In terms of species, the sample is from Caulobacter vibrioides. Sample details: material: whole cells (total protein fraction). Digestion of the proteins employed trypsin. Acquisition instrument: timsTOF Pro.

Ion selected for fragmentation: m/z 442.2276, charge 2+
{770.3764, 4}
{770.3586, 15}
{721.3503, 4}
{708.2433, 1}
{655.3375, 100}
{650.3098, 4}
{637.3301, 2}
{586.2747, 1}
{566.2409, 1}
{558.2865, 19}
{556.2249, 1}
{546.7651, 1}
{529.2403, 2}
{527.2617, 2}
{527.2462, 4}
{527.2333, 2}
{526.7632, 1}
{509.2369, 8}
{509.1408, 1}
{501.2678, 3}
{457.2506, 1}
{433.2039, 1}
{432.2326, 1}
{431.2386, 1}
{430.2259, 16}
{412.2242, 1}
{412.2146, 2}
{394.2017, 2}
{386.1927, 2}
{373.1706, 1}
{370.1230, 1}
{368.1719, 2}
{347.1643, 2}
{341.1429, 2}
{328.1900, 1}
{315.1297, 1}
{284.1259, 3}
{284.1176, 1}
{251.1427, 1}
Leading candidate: IDPGAPADK
Match confidence: very high, 99%
Intensity explained: 72%
Bond coverage: 5 of 8
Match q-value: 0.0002
Observed mass: 882.441 Da
Stretches of unproven order: P6-K9
Labelled peaks:
- PAD internal, 284.1259
- DPGA internal, 341.1429
- y_4-H2O, 412.2146
- y_4, 430.2259
- y_5, 501.2678
- PGAPAD internal, 509.2369
- y_6, 558.2865
- y_7-H2O, 637.3301
- y_7, 655.3375
- y_8, 770.3764